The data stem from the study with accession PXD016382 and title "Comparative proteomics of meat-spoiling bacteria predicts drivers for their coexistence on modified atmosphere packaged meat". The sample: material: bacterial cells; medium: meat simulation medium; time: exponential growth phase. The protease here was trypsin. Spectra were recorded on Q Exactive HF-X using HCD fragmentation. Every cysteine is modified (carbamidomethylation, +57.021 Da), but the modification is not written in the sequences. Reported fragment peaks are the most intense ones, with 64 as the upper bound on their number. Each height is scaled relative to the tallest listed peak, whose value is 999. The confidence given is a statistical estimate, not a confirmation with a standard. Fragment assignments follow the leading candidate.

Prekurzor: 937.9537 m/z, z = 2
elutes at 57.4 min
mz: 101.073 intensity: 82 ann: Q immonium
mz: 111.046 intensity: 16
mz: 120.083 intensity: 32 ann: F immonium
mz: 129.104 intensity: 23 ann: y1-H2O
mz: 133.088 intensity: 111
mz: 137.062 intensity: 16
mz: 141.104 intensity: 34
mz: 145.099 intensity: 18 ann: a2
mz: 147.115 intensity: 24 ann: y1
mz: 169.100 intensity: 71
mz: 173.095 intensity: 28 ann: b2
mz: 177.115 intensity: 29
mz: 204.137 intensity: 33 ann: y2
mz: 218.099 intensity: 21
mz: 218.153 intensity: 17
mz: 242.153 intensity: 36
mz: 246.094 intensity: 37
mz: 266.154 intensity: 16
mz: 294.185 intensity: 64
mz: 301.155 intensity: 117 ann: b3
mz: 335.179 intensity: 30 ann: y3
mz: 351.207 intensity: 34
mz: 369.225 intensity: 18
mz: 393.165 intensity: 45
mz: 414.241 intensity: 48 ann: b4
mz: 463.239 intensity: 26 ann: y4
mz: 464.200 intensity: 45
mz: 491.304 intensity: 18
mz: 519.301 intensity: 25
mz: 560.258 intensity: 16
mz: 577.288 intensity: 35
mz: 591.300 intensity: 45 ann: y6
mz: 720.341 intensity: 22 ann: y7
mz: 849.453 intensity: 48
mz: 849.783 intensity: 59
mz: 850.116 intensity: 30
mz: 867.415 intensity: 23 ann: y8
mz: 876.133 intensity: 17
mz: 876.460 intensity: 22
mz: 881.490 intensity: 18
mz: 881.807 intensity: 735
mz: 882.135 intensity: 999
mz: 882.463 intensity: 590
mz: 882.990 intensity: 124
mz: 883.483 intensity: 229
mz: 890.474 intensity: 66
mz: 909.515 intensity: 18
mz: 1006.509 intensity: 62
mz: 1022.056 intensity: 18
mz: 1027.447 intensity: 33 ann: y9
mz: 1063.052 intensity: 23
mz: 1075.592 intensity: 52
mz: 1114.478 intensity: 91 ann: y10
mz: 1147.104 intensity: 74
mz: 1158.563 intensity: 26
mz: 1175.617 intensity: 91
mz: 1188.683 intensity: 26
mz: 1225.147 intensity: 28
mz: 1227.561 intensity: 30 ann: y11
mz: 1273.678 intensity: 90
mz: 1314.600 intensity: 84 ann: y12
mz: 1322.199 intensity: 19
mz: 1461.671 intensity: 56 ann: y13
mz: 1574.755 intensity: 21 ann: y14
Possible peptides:
1. TAQLFSLSCFEGAQMGK [0.99]
Elemental formula: C81H127N21O26S2
Calculated mass: 1873.8703 Da
Precursor error: +12.0 ppm
Share of listed intensity explained: 17%
Cleavages seen: 14 of 16
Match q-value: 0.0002
Neutral mass: 1873.893 Da
Stretches of unproven order: T1-A2, G12-A13